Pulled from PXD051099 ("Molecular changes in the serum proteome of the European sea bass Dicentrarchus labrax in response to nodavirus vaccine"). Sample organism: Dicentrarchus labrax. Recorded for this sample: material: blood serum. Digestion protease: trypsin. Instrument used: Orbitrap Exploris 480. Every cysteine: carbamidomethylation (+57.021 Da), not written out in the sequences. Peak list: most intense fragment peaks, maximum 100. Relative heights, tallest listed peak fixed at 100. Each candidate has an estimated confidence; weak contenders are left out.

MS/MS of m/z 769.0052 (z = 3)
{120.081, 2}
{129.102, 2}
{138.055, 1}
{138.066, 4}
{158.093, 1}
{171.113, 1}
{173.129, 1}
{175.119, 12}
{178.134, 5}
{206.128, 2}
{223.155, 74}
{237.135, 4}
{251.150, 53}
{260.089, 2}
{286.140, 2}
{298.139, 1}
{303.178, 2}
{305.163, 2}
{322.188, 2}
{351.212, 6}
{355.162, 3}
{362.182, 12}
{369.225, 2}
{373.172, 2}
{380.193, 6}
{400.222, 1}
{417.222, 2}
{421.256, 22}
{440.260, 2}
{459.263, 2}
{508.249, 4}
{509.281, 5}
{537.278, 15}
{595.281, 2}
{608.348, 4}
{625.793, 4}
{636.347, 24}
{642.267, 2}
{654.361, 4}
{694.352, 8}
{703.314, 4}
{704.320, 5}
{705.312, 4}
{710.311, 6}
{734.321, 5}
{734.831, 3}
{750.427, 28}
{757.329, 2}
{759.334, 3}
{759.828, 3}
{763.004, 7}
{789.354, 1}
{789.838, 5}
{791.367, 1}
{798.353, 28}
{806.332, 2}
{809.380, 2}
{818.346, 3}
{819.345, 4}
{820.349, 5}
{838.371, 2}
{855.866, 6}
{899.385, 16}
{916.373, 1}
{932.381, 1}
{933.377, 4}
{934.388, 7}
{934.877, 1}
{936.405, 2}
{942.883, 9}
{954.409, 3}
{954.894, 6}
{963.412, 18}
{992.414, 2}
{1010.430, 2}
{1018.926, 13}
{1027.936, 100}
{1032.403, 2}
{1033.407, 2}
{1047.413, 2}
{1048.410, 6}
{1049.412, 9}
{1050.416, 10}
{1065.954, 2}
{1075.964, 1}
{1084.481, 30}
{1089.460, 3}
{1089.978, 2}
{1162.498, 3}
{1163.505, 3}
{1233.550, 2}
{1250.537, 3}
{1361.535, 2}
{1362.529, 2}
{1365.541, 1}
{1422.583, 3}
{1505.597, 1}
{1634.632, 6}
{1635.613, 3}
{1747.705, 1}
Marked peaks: 1027.936 [y20^2+]; 223.155 [a2]; 251.150 [b2]; 1084.481 [y21^2+]; 798.353 [y16^2+]; 421.256 [y3]; 963.412 [y19^2+]; 899.385 [y18^2+]; 1018.926 [y20-H2O^2+]; 362.182 [b3-H2O]; 175.119 [y1]; 942.883 [b19^2+]; 694.352 [y6]; 763.004 [parent-H2O^3+]; 380.193 [b3]; 710.311 [b6]; 855.866 [y17^2+]; 954.894 [y19-NH3^2+]; 734.321 [y15^2+]; 789.838 [y16-NH3^2+]; 508.249 [b4]; 625.793 [y13^2+]; 954.409 [y19-H2O^2+]; 322.188 [y2]; 305.163 [y2-NH3]; 286.140 [internal-ADV]; 992.414 [b20^2+]; 838.371 [b7]; 373.172 [internal-SADV]; 120.081 [immonium F]; 1065.954 [b21^2+]; 809.380 [y7]; 806.332 [b16^2+]; 595.281 [b5]; 1075.964 [y21-NH3^2+]; 158.093 [y1-NH3]; 791.367 [y7-H2O]; 789.354 [y16-H2O^2+]
Matches:
#1 HIEQSDQGCGGGGGRDSADVFR | confident
PTMs: only the fixed ones
Theoretical neutral mass: 2303.9938 Da
Explained intensity: 66%